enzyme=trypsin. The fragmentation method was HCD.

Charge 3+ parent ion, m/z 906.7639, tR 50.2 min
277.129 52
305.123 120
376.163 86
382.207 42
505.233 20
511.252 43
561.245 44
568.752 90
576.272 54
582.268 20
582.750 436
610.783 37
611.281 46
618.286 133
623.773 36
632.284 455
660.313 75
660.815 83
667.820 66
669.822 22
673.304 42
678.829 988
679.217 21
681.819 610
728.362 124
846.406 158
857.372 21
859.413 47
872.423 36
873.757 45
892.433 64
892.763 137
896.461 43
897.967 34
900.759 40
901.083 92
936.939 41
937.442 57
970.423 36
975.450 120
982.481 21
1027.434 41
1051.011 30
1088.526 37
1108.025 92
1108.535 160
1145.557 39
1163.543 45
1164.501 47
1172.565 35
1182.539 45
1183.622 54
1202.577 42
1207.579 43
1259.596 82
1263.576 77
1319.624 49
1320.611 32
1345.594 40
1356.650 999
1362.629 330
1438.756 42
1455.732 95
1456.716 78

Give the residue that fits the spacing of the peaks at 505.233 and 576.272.
Subtraction gives 71.039, which matches the residue mass of alanine (A) (71.037).

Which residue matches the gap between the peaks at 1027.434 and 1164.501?
Gap: 137.067 | Match: histidine (H) | Residue mass: 137.059

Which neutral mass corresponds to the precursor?
The neutral mass is 2717.270 Da, from (m/z − 1.00728) × 3.

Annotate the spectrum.
505.233 y(4)
576.272 y(5)
846.406 y(9)
975.450 y(10)
1088.526 y(11)
1145.557 y(12)
1202.577 y(13)
1259.596 y(14)
1356.650 y(15)
678.829 y(15)++
1455.732 y(16)
728.362 y(16)++
982.481 y(21)++
1051.011 y(22)++
1108.025 y(24)++
1207.579 y(26)++
305.123 b(3)
376.163 b(4)
561.245 b(6)
970.423 b(10)
1027.434 b(11)
1164.501 b(12)
582.750 b(12)++
632.284 b(13)++
1362.629 b(14)
681.819 b(14)++
872.423 b(19)++
936.939 b(20)++
669.822 y(15)-H2O++
1163.543 y(25)-NH3++
623.773 b(13)-NH3++
1345.594 b(14)-NH3
673.304 b(14)-NH3++
277.129 a(3)
900.759 prec-H2O+++
901.083 prec-NH3+++
382.207 internal PGGGL
511.252 internal PGGGLE
937.442 b(20)++ isotope
1108.535 y(24)++ isotope

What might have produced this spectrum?
(+43.01)-GGFAQGGHSQGHVVPGGGLEGGGVASQDR
Match probability: 99%
Alternative assignments: none found

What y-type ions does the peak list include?
y4, y5, y9, y10, y11, y12, y13, y14, y15, y16, y21, y22, y24 and y26.

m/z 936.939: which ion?
The signal at m/z 936.939 corresponds to b(20)++, namely the first 20 residues (GGFAQGGHSQGHVVPGGGLE), charge 2+.

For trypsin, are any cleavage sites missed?
It has none.